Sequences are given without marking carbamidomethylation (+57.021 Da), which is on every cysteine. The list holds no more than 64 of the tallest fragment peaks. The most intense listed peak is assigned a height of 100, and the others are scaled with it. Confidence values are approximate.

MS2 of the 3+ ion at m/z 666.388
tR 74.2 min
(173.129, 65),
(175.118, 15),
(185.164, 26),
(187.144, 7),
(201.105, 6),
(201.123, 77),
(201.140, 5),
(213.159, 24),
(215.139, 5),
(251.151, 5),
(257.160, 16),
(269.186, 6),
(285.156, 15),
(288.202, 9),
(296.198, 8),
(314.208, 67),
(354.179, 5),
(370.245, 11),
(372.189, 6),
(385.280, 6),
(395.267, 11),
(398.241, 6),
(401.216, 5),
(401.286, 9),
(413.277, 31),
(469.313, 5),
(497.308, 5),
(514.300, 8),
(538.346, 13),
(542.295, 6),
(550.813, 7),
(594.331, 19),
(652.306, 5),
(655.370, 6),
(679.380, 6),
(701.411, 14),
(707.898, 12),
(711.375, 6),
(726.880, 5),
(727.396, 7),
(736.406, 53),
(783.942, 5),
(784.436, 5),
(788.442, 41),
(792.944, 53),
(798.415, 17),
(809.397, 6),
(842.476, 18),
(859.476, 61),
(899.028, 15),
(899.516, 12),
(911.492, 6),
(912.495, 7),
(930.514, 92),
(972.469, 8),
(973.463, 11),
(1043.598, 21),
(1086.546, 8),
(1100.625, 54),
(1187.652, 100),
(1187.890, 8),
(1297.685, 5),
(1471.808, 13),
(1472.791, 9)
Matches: {"TVIVLGGGISGLAASYHLIR": "near certain, 99%"}
PTMs: none | Matched intensity: 83% | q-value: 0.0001 | Protein's organism: Mus musculus | Residues the ladder does not order: T1-V2, G8-I9
Ion assignments: 1187.652 = y11+, 930.514 = y8+, 201.123 = b2+, 314.208 = b3+, 173.129 = a2+, 859.476 = y7+, 1100.625 = y10+, 792.944 = y16++, 736.406 = y15++, 788.442 = y6+, 413.277 = b4+, 185.164 = internal VI-CO, 213.159 = internal VI, 1043.598 = y9+, 594.331 = y11++, 842.476 = y17++, 285.156 = internal LGGG, 899.028 = y18++, 175.118 = y1+, 701.411 = y5+, 1471.808 = y15+, 538.346 = y4+, 707.898 = y14++, 395.267 = b4-H2O+, 401.286 = y3+, 288.202 = y2+, 296.198 = b3-H2O+, 550.813 = y10++, 727.396 = y15-H2O++, 912.495 = y8-H2O+, 385.280 = a4+, 679.380 = y13++, 542.295 = y10-NH3++, 784.436 = y16-NH3++, 783.942 = y16-H2O++, 251.151 = internal HL

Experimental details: The sample derives from Mus musculus. Experimental condition: material: tibialis anterior muscle (pooled); extract: diGly (K-ε-GG) ubiquitin remnant peptide enrichment. The protease used was trypsin. Mass spectrometer Orbitrap Fusion Lumos, fragmentation HCD.